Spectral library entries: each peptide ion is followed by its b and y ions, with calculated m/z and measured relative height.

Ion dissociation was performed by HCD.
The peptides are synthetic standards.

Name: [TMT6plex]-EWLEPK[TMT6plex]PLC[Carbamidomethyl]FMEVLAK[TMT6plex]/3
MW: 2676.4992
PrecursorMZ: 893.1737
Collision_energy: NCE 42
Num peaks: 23
359.213 100 b1
376.276 75 y1
447.313 54 y2
545.292 63 b2
560.397 47 y3
621.368 36 b6++
658.376 49 b3
669.895 4 b7++
726.437 12 b8++
787.419 67 b4
788.508 6 y5
806.452 14 b9++
879.986 10 b10++
884.472 5 b5
897.525 4 y11++
919.548 8 y6
945.507 9 b11++
946.051 18 y12++
1010.028 15 b12++
1066.617 7 y7
1226.647 6 y8
1241.729 4 b6
1436.784 12 y10

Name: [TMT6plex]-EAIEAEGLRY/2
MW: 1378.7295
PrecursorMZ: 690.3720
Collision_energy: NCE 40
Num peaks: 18
182.081 9 y1
338.182 13 y2
359.213 77 b1
430.250 90 b2
451.266 6 y3
508.288 56 y4
543.334 63 b3
599.835 12 b9++
637.330 5 y5
672.377 100 b4
708.367 39 y6
743.414 55 b5
837.410 15 y7
872.456 29 b6
929.478 47 b7
950.494 9 y8
1021.531 26 y9
1042.562 10 b8

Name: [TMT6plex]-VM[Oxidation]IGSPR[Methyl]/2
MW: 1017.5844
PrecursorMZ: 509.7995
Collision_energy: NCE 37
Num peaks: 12
189.135 71 y1
286.187 32 y2
329.239 100 b1
373.219 7 y3
430.241 33 y4
476.274 26 b2
543.325 27 y5
589.358 9 b3
646.380 13 b4
690.360 10 y6
733.412 30 b5
830.464 3 b6

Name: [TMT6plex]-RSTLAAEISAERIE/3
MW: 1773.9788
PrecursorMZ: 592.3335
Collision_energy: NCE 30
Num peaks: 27
193.639 2 b1++
237.155 3 b2++
261.145 4 y2
287.679 4 b3++
344.221 5 b4++
352.682 2 y6++
379.740 17 b5++
409.224 5 y7++
415.258 20 b6++
417.246 9 y3
479.780 100 b7++
536.322 49 b8++
546.288 10 y4
579.838 24 b9++
615.356 11 b10++
617.325 22 y5
679.878 8 b11++
687.435 2 b4
704.357 57 y6
757.928 1 b12++
758.472 4 b5
817.441 17 y7
829.509 3 b6
946.484 6 y8
958.552 9 b7
1017.521 4 y9
1088.558 2 y10

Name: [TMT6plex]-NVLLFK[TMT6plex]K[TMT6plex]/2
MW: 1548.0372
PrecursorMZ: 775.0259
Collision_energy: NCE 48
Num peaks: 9
344.213 100 b1
376.276 22 y1
443.282 61 b2
556.366 45 b3
669.450 15 b4
733.534 7 y2
816.518 2 b5
880.602 4 y3
993.686 3 y4

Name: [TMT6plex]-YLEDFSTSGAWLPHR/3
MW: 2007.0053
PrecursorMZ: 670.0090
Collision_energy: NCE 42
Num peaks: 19
175.119 36 y1
205.119 4 y3++
312.178 7 y2
393.234 27 b1
409.231 58 y3
506.318 24 b2
522.315 17 y4
635.360 23 b3
708.394 17 y5
750.387 100 b4
779.431 5 y6
836.453 16 y7
897.456 15 b5
923.485 12 y8
984.488 5 b6
1024.532 5 y9
1111.564 2 y10
1229.589 3 b9
1300.626 1 b10

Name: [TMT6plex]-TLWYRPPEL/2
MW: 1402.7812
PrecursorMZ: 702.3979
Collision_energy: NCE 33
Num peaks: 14
331.218 41 b1
358.197 15 y3
444.302 35 b2
455.250 100 y4
475.276 36 b5++
523.803 3 b6++
611.351 6 y5
630.381 32 b3
636.851 28 b8++
774.414 14 y6
793.445 14 b4
949.546 12 b5
960.494 19 y7
1073.578 17 y8

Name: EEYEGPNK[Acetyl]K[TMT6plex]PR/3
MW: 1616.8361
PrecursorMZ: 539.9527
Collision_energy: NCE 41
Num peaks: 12
175.119 14 y1
259.092 15 b2
272.172 25 y2
315.218 4 y3++
400.271 8 y4++
457.293 7 y5++
505.819 28 y6++
534.330 100 y7++
598.851 36 y8++
629.430 3 y3
680.383 15 y9++
1067.652 2 y7

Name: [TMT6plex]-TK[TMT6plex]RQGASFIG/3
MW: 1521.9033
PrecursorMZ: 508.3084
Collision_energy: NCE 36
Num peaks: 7
189.123 19 y2
422.792 4 b3++
515.332 2 b5++
550.851 6 b6++
594.367 71 b7++
596.854 2 y9++
667.901 100 b8++

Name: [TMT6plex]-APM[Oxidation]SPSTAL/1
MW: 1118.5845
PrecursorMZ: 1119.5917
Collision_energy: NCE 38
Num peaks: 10
203.139 3 y2
301.207 100 b1
304.187 4 y3
391.219 2 y4
398.260 14 b2
488.271 24 y5
545.295 7 b3
575.304 6 y6
632.328 5 b4
819.392 2 y8

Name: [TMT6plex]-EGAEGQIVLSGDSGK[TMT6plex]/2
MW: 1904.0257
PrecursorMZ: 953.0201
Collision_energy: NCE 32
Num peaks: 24
359.213 33 b1
376.276 20 y1
416.234 13 b2
433.297 20 y2
487.271 27 b3
520.329 100 y3
616.314 47 b4
635.356 13 y4
673.335 13 b5
692.378 33 y5
779.410 67 y6
801.394 67 b6
892.494 60 y7
914.478 67 b7
991.562 53 y8
1013.547 60 b8
1104.646 20 y9
1126.631 33 b9
1213.663 13 b10
1232.705 7 y10
1289.726 27 y11
1385.711 40 b12
1418.769 7 y12
1546.827 13 y14

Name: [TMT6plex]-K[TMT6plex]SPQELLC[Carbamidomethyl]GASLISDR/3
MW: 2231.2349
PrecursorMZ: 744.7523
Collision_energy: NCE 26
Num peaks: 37
175.119 44 y1
290.146 2 y2
294.218 5 b1++
337.734 13 b2++
377.178 9 y3
450.289 14 b4++
489.737 8 y9++
490.262 9 y4
514.811 51 b5++
546.279 4 y10++
571.353 86 b6++
587.428 3 b1
602.821 1 y11++
603.346 5 y5
627.895 100 b7++
674.460 3 b2
690.378 13 y6
707.910 51 b8++
736.421 20 b9++
761.415 8 y7
771.939 28 b10++
779.898 4 y14++
815.455 19 b11++
818.437 33 y8
823.414 2 y15++
871.997 15 b12++
899.571 2 b4
928.539 17 b13++
972.055 2 b14++
978.467 46 y9
1028.614 3 b5
1029.569 42 b15++
1091.551 21 y10
1141.698 3 b6
1204.635 9 y11
1333.678 5 y12
1558.789 3 y14